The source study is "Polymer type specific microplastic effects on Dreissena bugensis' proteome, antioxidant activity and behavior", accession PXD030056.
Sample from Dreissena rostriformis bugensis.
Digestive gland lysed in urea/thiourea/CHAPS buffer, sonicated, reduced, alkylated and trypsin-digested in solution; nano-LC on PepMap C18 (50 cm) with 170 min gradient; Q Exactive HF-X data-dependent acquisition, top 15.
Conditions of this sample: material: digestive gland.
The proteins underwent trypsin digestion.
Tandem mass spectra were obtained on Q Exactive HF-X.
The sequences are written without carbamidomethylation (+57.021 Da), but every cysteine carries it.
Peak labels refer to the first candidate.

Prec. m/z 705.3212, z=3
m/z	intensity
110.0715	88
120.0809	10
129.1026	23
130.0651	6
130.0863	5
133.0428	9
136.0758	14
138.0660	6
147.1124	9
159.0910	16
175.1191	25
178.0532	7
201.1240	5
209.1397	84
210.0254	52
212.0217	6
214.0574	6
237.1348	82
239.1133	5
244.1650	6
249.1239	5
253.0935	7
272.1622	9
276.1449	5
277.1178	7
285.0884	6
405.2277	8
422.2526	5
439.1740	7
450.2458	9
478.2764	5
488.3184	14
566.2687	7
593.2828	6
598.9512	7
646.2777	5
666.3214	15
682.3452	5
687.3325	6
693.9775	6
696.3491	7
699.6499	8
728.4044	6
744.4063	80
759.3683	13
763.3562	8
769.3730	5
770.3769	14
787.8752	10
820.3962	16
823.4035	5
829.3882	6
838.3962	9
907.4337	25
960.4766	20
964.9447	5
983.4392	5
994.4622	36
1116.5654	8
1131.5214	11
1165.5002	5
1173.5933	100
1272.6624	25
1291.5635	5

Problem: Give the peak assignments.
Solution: 110.0715 Imm-H, 133.0428 Imm-C(cam), 159.0910 Imm-W, 175.1191 y1, 272.1622 internal TGL, 439.1740 b3, 488.3184 y4, 566.2687 y10++, 646.2777 y11++, 699.6499 precursor-NH3+++, 759.3683 y13++, 787.8752 y14++, 820.3962 y7, 823.4035 b7, 829.3882 y15-H2O++, 838.3962 y15++, 907.4337 y8, 983.4392 b8, 994.4622 y9, 1131.5214 y10, 1291.5635 y11

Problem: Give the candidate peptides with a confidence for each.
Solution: {"WDHTGLLCHSSGCDVTLR": "confident"}

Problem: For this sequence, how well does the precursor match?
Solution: Error in ppm: -2.4 (calculated m/z 705.3229).

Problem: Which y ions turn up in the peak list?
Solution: y1, y4, y7, y8, y9, y10, y11, y13, y14 and y15.